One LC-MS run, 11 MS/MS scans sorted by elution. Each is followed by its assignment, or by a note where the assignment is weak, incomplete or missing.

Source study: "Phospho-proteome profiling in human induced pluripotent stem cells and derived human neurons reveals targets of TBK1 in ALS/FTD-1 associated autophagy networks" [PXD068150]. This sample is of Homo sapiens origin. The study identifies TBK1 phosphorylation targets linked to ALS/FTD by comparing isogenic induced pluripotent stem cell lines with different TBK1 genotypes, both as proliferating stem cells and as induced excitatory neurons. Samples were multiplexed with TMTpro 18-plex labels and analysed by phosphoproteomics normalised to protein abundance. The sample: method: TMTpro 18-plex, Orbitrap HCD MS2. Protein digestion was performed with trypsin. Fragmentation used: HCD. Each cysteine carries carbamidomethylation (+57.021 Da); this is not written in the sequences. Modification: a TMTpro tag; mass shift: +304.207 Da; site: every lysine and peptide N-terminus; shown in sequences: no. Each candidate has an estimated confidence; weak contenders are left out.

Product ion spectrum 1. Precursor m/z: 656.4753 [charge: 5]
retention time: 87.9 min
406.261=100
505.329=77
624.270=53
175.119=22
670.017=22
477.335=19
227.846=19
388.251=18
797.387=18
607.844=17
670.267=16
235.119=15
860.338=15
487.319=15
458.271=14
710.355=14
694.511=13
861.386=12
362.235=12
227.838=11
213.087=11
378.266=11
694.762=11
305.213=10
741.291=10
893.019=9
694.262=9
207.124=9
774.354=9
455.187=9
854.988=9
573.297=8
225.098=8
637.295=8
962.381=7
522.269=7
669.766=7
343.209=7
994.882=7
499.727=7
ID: TVPN(deam)GGQPHS(ph)EDDSSEEEHSHDSM(ox)IR (prob. 80%); TVPNGGQ(deam)PHS(ph)EDDSSEEEHSHDSM(ox)IR (prob. 5%); anything else (prob. 15%)
Peak identities (best match): 175.119: y1, 207.124: int(PH-CO), 213.087: int(PN(deam)), 225.098: int(HS), 235.119: int(PH), 305.213: intact tag, 378.266: a1, 406.261: b1, 455.187: int(PN(deam)GGQ), 458.271: y4-CH4SO, 477.335: a2, 487.319: b2-H2O, 499.727: y8++, 505.329: b2, 522.269: y4, 573.297: y5-CH4SO, 637.295: y5, 710.355: y6-CH4SO, 774.354: y6, 797.387: y7-CH4SO, 861.386: y7

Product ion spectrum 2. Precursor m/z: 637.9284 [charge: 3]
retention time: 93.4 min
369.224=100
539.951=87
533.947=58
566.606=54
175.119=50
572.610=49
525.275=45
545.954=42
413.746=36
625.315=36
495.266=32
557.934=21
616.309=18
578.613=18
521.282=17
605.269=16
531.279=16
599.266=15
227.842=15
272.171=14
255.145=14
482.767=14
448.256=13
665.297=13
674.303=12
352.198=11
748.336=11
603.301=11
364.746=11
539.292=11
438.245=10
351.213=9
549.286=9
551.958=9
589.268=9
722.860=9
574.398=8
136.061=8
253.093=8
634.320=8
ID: IRHDS(ph)S(ph)DTS(ph)PPR (prob. 90%); IRHDS(ph)SDT(ph)S(ph)PPR (prob. 5%)
The fragments leave the site open.
Peak identities (best match): 175.119: y1, 255.145: y2-NH3, 272.171: y2, 351.213: y3-H2O, 352.198: y3-NH3, 369.224: y3, 413.746: b4++, 438.245: y4-H3PO4, 448.256: b5-H3PO4++, 539.292: y5-H3PO4, 574.398: b2, 589.268: b7-H3PO4++, 605.269: p-H3PO4+++

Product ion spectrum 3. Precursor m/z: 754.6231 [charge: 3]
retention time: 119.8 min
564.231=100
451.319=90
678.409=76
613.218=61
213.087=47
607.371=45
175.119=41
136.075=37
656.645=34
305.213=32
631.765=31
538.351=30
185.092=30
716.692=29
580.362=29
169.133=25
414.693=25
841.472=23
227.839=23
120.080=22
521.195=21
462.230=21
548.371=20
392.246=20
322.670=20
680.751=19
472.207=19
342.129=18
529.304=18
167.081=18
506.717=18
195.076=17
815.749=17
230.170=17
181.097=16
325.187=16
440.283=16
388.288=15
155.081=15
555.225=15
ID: SHDS(ph)DDS(ph)DYAS(ph)SK (prob. 90%); SHDS(ph)DDS(ph)DYASS(ph)K (prob. 5%)
The fragments leave the site open.
Peak identities (best match): 136.075: Y immonium, 305.213: intact tag, 322.670: b3++, 392.246: b1, 414.693: b5-H3PO4++, 451.319: y1, 472.207: b6-H3PO4++, 521.195: b6++, 529.304: b2, 538.351: y2, 607.371: y3-H3PO4, 613.218: b8-H3PO4++, 678.409: y4-H3PO4, 841.472: y5-H3PO4

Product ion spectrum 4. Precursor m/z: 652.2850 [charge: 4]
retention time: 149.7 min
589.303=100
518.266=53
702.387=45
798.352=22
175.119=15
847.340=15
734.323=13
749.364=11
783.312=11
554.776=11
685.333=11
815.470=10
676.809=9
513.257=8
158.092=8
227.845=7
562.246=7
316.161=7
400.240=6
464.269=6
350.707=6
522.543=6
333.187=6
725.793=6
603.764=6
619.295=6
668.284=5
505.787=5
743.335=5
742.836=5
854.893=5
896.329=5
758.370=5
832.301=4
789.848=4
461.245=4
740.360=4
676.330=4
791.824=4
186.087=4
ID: S(ph)RTS(ph)VQT(ph)EDDQLIAGQSAR (prob. 40%); SRT(ph)S(ph)VQT(ph)EDDQLIAGQSAR (prob. 30%); S(ph)RT(ph)SVQT(ph)EDDQLIAGQSAR (prob. 25%)
The fragments leave the site open.
Peak identities (best match): 158.092: y1-NH3, 175.119: y1, 186.087: int(GQ), 316.161: y3-NH3, 333.187: y3, 461.245: y4, 513.257: b6-H3PO4++, 518.266: y5, 562.246: b6++, 589.303: y6, 603.764: b7-H3PO4++, 668.284: b8-H3PO4++, 702.387: y7, 725.793: b9-H3PO4++, 783.312: b10-H3PO4++, 815.470: y8, 832.301: b10++, 847.340: b11-H3PO4++, 896.329: b11++

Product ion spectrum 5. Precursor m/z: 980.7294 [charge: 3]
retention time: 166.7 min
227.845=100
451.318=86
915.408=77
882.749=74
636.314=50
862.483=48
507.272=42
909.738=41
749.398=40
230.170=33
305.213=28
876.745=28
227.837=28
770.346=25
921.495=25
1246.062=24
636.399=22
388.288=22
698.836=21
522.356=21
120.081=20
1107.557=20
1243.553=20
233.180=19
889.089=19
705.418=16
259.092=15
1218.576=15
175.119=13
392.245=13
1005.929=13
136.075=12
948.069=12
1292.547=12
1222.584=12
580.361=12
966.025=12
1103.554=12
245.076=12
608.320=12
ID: SDELLGS(ph)DDS(ph)HDGESES(ph)NAK (prob. 95%)
Peak identities: 245.076: int(DE), 305.213: intact tag, 392.245: b1, 451.318: y1, 507.272: b2, 522.356: y2, 608.320: a3, 636.314: b3, 636.399: y3, 705.418: y4-H3PO4, 749.398: b4, 862.483: b5, 915.408: y5-NH3, 921.495: y6-H3PO4, 948.069: p-H3PO4+++, 1103.554: b8-H3PO4, 1107.557: y8-H3PO4, 1218.576: b9-H3PO4, 1222.584: y9-H3PO4

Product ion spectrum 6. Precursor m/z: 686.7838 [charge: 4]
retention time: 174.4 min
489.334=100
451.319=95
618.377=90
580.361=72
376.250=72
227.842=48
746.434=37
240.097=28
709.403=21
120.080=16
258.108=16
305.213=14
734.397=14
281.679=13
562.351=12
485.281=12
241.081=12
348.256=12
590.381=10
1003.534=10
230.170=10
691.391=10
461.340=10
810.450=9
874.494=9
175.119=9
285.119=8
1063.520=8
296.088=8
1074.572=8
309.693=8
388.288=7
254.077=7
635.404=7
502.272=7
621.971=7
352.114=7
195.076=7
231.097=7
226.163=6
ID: ALEQQEAES(ph)DS(ph)S(ph)DTEEK (prob. 90%)
Peak identities: 226.163: y1++, 231.097: int(TE), 240.097: int(EQ-H2O), 258.108: int(EQ), 281.679: y2-H2O++, 305.213: intact tag, 348.256: a1, 376.250: b1, 451.319: y1, 461.340: a2, 489.334: b2, 562.351: y2-H2O, 580.361: y2, 590.381: a3, 618.377: b3, 691.391: y3-H2O, 709.403: y3, 746.434: b4, 810.450: y4, 874.494: b5, 1003.534: b6, 1074.572: b7

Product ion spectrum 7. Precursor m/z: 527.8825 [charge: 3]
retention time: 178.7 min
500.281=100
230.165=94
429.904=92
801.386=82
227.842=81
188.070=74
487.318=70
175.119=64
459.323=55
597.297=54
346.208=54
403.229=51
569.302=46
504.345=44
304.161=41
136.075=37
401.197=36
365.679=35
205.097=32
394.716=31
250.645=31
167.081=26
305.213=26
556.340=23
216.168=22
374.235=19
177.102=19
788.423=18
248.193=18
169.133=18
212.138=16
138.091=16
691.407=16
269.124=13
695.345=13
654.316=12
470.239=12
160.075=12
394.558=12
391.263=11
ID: S(ph)LS(ph)YS(ph)PVER (prob. 85%); S(ph)LSY(ph)S(ph)PVER (prob. 10%)
The fragments leave the site open.
Peak identities (best match): 136.075: Y immonium, 175.119: y1, 250.645: y4++, 304.161: y2, 305.213: intact tag, 403.229: y3, 487.318: b2-H3PO4, 500.281: y4, 569.302: y5-H3PO4, 654.316: b3-H3PO4

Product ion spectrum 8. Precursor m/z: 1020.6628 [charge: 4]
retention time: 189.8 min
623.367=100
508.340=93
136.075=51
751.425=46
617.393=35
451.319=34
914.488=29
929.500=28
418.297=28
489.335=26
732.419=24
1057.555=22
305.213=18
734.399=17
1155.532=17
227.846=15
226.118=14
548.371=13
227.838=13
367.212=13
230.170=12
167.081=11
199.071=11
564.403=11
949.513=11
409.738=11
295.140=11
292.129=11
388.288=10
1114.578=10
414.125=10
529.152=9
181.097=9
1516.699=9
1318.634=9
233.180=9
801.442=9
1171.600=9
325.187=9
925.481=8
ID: LAQDS(ph)QQGGM(ox)ES(ph)PQVEADS(ph)GDGDSSEYQDGK (prob. 30%); LAQDS(ph)QQGGM(ox)ES(ph)PQVEADSGDGDS(ph)SEYQDGK (prob. 30%); LAQDS(ph)QQGGM(ox)ES(ph)PQVEADSGDGDSS(ph)EYQDGK (prob. 25%); LAQDS(ph)QQGGM(ox)ESPQVEADSGDGDS(ph)S(ph)EYQDGK (prob. 5%)
The fragments leave the site open.
Peak identities (best match): 136.075: Y immonium, 226.118: int(PQ), 292.129: int(YQ), 305.213: intact tag, 325.187: int(PQV), 367.212: y4-H2O++, 418.297: b1, 451.319: y1, 489.335: b2, 508.340: y2, 617.393: b3, 623.367: y3, 732.419: b4, 734.399: y4-NH3, 751.425: y4, 801.442: b5-H3PO4, 914.488: y5, 929.500: b6-H3PO4, 1057.555: b7-H3PO4, 1114.578: b8-H3PO4, 1155.532: b7, 1171.600: b9-H3PO4, 1318.634: b10-H3PO4

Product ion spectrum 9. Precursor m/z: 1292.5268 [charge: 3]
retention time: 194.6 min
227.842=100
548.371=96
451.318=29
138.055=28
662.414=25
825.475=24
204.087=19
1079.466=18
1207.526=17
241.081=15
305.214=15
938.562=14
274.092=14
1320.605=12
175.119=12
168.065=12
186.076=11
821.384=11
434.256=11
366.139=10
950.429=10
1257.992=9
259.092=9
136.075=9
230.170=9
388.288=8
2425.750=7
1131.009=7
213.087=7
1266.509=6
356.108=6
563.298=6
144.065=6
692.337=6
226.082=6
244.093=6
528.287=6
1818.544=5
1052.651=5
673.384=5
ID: EEEEEEQIS(ph)ES(ph)ES(ph)EDEENEIIYNPK (prob. 80%); anything else (prob. 20%)
Peak identities: 136.075: Y immonium, 226.082: int(EN-H2O), 241.081: int(EE-H2O), 244.093: int(EN), 259.092: int(EE), 305.214: intact tag, 434.256: b1, 451.318: y1, 548.371: y2, 563.298: b2, 662.414: y3, 692.337: b3, 821.384: b4, 825.475: y4, 938.562: y5, 950.429: b5, 1079.466: b6, 1207.526: b7, 1320.605: b8

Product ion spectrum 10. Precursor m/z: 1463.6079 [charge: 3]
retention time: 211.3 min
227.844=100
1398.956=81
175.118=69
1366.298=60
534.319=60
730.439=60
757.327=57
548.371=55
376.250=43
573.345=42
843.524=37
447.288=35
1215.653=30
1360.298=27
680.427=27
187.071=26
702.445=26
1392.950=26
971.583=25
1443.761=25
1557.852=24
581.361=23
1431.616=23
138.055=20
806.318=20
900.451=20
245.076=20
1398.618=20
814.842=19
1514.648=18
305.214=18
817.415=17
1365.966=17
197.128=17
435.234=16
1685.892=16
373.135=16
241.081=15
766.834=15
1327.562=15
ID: AASPVLQEDIDIEGVQS(ph)EGQDNGAEDS(ph)GDT(ph)EDELRR (prob. 75%); anything else (prob. 25%)
Peak identities: 175.118: y1, 305.214: intact tag, 373.135: int(QED), 376.250: b1, 447.288: b2, 534.319: b3, 573.345: y4, 702.445: a5, 730.439: b5, 806.318: y14-H3PO4++, 817.415: y6, 843.524: b6, 900.451: y7-H3PO4, 971.583: b7, 1215.653: b9, 1443.761: b11, 1685.892: b13

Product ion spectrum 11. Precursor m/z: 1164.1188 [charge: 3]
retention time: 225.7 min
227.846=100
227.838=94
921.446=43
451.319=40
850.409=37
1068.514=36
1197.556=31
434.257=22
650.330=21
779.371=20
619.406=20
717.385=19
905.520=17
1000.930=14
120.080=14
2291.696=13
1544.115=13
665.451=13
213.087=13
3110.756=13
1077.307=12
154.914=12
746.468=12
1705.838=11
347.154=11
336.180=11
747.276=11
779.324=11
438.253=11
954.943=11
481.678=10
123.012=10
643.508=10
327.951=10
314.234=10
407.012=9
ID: ETDEAAFEPDYNES(ph)DS(ph)ES(ph)NVS(ph)VK (prob. 40%); ETDEAAFEPDY(ph)NESDS(ph)ES(ph)NVS(ph)VK (prob. 20%); ETDEAAFEPDY(ph)NES(ph)DSES(ph)NVS(ph)VK (prob. 15%); ETDEAAFEPDY(ph)NES(ph)DS(ph)ESNVS(ph)VK (prob. 15%)
The fragments leave the site open.
Peak identities (best match): 120.080: F immonium, 434.257: b1, 451.319: y1, 619.406: y3-H3PO4, 650.330: b3, 717.385: y3, 779.371: b4, 850.409: b5, 921.446: b6, 1068.514: b7, 1197.556: b8